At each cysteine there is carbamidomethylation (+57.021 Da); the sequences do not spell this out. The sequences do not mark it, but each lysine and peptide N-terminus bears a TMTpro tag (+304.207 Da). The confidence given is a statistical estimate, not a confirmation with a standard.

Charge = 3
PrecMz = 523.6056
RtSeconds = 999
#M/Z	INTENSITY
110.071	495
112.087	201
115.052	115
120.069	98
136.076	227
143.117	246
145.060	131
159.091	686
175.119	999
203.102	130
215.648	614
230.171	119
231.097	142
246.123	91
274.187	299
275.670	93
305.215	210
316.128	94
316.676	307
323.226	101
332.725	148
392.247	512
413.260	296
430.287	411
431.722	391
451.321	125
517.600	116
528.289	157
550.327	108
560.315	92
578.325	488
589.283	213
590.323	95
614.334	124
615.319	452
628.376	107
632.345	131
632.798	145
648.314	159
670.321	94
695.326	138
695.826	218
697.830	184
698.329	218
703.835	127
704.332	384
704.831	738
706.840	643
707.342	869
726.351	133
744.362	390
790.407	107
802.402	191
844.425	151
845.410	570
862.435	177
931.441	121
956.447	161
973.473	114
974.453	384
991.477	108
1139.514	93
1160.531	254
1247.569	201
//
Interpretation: SWETESDRVR (99%)
Precursor mass error: +2.2 ppm | Share of listed intensity explained: 59% | Backbone bonds with an ion: 7 of 9 | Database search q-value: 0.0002 | From protein: Ubiquitin carboxyl-terminal hydrolase 24 (USP24, Q9UPU5) | Residues: 519-528 | Observed mass: 1567.795 Da
Peak annotations:
immonium R-NH3	112.087
immonium W	159.091
y1	175.119
int. ET-CO	203.102
y3^2+	215.648
int. ET	231.097
y2	274.187
intact tag	305.215
int. WE	316.128
y5^2+	316.676
b1	392.247
y3-NH3	413.260
y3	430.287
y7^2+	431.722
parent-H2O^3+	517.600
y4-NH3	528.289
a2	550.327
b2-H2O	560.315
b2	578.325
y9^2+	589.283
y5-H2O	614.334
y5-NH3	615.319
y5	632.345
b8^2+	648.314
y6-NH3	744.362
b4-H2O	790.407
y7-H2O	844.425
y7-NH3	845.410
y7	862.435
y8-H2O	973.473
y8-NH3	974.453
y8	991.477
b7	1139.514
y9-NH3	1160.531

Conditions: Origin (species): Homo sapiens. Protein cleavage by trypsin. Fragmented using HCD.